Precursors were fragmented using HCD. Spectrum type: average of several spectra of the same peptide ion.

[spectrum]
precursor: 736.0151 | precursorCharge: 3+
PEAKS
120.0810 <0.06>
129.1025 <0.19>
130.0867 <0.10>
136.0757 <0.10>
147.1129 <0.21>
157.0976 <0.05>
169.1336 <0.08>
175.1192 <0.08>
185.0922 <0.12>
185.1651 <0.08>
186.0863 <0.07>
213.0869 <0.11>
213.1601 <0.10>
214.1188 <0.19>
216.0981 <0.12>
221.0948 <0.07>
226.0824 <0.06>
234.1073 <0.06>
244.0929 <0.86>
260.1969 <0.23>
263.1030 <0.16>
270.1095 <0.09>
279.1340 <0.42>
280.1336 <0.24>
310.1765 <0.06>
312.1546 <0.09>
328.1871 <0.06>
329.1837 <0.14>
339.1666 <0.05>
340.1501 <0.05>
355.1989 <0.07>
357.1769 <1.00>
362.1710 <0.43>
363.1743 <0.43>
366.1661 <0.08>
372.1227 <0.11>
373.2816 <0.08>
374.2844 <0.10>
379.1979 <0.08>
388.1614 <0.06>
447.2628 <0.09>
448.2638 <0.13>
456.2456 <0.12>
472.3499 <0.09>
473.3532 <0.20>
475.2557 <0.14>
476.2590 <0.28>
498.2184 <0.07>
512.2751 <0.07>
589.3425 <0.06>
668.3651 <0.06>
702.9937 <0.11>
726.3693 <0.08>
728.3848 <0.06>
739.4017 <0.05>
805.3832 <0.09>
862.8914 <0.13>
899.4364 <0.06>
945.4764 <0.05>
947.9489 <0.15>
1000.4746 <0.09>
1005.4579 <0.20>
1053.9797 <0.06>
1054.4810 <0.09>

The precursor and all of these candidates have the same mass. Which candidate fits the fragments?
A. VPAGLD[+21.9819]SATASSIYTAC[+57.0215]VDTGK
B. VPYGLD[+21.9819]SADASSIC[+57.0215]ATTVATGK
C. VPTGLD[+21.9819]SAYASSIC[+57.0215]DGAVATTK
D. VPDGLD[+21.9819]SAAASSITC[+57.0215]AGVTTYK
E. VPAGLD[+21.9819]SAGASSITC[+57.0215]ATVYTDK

D fits best. Matched b and y fragment ions: 4 for A, 3 for B, 4 for C, 12 for D and 5 for E.

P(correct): 99%
What each peak is: 129.1025 is y(1)-H2O, 130.0867 is y(1)-NH3, 136.0757 is immonium Y, 147.1129 is y(1), 169.1336 is a(2), 310.1765 is y(2), 312.1546 is b(3), 512.2751 is y(4), 668.3651 is y(6), 702.9937 is y(21)^3, 739.4017 is y(7), 862.8914 is y(17)^2, 899.4364 is y(8), 947.9489 is y(19)^2, 1000.4746 is y(9), 1005.4579 is y(20)^2, 1053.9797 is y(21)^2, 1054.4810 is y(21)^2 13C